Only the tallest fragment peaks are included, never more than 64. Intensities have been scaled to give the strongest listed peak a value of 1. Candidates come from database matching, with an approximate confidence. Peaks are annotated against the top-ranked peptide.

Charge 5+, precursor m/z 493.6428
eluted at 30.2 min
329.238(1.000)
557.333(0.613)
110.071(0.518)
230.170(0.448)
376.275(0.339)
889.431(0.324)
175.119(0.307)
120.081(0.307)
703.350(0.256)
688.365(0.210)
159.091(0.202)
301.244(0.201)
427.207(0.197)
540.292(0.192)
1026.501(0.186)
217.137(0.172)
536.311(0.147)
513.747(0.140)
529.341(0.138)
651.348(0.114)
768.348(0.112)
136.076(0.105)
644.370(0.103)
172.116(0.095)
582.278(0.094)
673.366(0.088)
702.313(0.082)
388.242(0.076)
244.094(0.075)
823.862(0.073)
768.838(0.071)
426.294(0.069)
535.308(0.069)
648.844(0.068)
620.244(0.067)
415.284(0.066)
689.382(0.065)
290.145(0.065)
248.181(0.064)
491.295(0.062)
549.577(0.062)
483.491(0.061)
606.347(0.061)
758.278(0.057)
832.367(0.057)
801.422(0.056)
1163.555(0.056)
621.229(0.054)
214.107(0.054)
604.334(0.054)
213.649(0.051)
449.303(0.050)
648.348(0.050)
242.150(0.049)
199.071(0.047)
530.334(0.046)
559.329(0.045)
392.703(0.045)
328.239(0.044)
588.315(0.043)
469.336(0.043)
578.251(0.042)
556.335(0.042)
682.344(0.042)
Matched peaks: {"110.071": "Imm-H", "136.076": "Imm-Y", "159.091": "Imm-W", "175.119": "y1", "214.107": "y3++", "230.170": "intact tag", "242.150": "internal-LQ", "244.094": "internal-QD", "290.145": "y2", "301.244": "a1", "329.238": "b1", "426.294": "b2", "427.207": "y3", "513.747": "y7++", "529.341": "a3", "540.292": "y4", "557.333": "b3", "582.278": "y8++", "688.365": "b4", "702.313": "y10-NH3++", "703.350": "y5", "768.348": "y11++", "823.862": "y12-NH3++", "832.367": "y12++", "889.431": "y6", "1026.501": "y7", "1163.555": "y8"}
Suggested sequence: [TMT6plex]-VPMMLQDQEHHWYLHDR [0.99]
Modified residues: a TMT 6/10/11-plex tag on the N-terminus
Mass error: -0.1 ppm
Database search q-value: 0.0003
Precursor neutral mass: 2463.178 Da

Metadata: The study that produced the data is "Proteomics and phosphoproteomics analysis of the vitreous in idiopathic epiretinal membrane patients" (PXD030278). organism=Homo sapiens. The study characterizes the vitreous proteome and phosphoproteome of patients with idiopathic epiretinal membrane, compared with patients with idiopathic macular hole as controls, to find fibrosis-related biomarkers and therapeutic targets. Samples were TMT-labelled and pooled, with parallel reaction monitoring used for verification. Recorded for this sample: material: vitreous humor. Protease for the digest: trypsin. The spectra come from Orbitrap Exploris 480, and fragmentation was by HCD.